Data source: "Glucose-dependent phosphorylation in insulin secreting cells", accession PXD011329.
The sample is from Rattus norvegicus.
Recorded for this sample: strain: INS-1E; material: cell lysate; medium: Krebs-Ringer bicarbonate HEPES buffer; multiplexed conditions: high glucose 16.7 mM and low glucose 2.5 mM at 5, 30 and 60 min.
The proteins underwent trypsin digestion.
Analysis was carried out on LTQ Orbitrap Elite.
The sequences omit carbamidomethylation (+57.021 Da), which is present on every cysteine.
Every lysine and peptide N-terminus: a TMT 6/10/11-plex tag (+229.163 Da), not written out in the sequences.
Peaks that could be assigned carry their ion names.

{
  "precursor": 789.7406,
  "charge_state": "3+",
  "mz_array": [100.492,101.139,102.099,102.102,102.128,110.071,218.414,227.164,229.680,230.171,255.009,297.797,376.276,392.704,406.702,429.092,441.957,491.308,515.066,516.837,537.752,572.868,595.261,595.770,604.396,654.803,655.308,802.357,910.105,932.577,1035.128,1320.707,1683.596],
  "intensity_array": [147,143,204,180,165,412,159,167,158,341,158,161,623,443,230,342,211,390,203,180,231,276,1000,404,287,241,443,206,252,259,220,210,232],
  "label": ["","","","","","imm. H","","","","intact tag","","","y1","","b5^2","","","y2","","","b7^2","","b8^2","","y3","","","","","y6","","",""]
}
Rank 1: EVGCHFDDFVTNLIDK
Chance of being right: 90%
Modifications: only the fixed ones
Molecular formula: C100[13C]8H165N23[15N]2O32S
Precursor mass error: +0.7 ppm
Matched intensity: 41%
Backbone bonds with an ion: 7 of 15
Observed mass: 2366.200 Da
Order not fixed by the main ion series: E1-H5, F6-D7, F9-V10, T11-L13